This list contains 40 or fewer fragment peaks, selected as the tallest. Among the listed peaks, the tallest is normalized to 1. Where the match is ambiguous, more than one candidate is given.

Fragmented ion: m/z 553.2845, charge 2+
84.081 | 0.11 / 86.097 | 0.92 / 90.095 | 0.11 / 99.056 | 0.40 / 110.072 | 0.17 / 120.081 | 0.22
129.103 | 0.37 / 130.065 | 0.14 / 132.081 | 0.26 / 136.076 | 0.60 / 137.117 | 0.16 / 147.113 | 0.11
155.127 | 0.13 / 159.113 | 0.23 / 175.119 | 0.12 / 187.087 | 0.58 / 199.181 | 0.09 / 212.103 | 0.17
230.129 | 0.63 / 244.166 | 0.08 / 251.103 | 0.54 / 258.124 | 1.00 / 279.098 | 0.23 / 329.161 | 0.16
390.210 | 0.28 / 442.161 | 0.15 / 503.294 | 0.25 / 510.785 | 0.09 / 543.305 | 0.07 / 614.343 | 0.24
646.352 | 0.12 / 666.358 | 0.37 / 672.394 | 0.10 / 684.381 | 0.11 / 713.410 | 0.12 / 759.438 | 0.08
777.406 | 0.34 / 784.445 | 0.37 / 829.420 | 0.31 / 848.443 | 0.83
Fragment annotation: 86.10 -> imm(L/I) | 136.08 -> imm(Y) | 137.12 -> y1-H2O | 155.13 -> y1 | 230.13 -> a2 | 258.12 -> b2 | 329.16 -> b3 | 543.31 -> y4 | 614.34 -> y5 | 713.41 -> y6-CH4SO | 777.41 -> y6 | 784.45 -> y7-CH4SO | 848.44 -> y7
Proposed sequence: AWAYAM[+15.9949]QLK[+8.0142]
Match confidence: 0.99
Modified residues: oxidation on M6 and a heavy SILAC label on K9; Matched intensity: 49%; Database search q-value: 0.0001; Protein match: Signal recognition particle subunit SRP68 (Srp68, Q9VSS2); Protein's organism: Drosophila melanogaster

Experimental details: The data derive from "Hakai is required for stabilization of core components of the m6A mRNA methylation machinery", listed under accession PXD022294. Organism of origin: Drosophila melanogaster. The sample: strain: S2R+; material: cells; silac mix: Hakai knockdown (heavy) vs lacZ control knockdown (light), forward. Protease used: trypsin. The mass spectrometer used was Q Exactive Plus, with HCD as the fragmentation method.